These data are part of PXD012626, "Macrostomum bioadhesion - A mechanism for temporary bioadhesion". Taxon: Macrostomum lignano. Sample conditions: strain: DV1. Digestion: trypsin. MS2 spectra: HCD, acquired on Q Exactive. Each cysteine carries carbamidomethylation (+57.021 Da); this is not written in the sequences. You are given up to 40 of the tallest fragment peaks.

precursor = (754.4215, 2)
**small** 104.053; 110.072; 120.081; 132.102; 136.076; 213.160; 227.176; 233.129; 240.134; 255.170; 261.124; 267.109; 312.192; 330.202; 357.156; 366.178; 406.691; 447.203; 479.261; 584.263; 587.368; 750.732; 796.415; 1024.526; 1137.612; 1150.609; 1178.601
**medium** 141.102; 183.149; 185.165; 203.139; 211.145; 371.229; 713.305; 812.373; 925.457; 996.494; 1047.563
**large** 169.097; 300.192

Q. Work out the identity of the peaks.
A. 132.10 y1, 203.14 y2, 300.19 y3, 371.23 y4, 213.16 b2, 796.42 b6, 925.46 b7, 1024.53 b8, 1137.61 b9, 185.17 a2, 240.13 internal APA, 366.18 internal HEV, 447.20 internal PYW, 479.26 internal HEVI, 584.26 internal PYWH, 713.31 internal PYWHE, 812.37 internal PYWHEV, 110.07 H immonium, 136.08 Y immonium

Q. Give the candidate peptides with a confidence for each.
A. VLPYWHEVIAPAI
Conf.: 99%
Lower-ranked matches: -

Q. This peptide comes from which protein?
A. Phosphoglycerate mutase (BOX15_Mlig020685g2, A0A267GYT7), residues 166 to 178 (other genes whose proteins hold it: 1).